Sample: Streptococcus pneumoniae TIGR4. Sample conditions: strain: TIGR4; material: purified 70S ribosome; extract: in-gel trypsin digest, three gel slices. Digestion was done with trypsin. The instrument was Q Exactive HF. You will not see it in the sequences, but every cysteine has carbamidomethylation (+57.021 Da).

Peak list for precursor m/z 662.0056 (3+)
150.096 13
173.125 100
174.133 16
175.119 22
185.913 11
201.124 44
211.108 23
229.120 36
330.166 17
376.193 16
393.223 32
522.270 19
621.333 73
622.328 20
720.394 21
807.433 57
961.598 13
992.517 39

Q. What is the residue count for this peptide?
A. Length: 18 residues.

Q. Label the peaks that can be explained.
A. 175.119: y1+; 201.124: b2+; 211.108: int(VE-H2O); 229.120: int(VE); 330.166: b3+; 376.193: y3-NH3+; 393.223: y3+; 522.270: y4+; 621.333: y5+; 720.394: y6+; 807.433: y7+; 992.517: y9+

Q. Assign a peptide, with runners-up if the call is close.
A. TVEAYLESVNASVVEFAR [0.99]

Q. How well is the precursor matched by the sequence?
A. Theoretical m/z 662.0056; mass error 0.0 ppm.

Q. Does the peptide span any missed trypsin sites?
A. Missed cleavages: none.

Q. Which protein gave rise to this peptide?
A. Elongation factor Ts (tsf, P0A3B7), residues 301 to 318.

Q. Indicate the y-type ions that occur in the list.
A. y1, y3, y4, y5, y6, y7 and y9.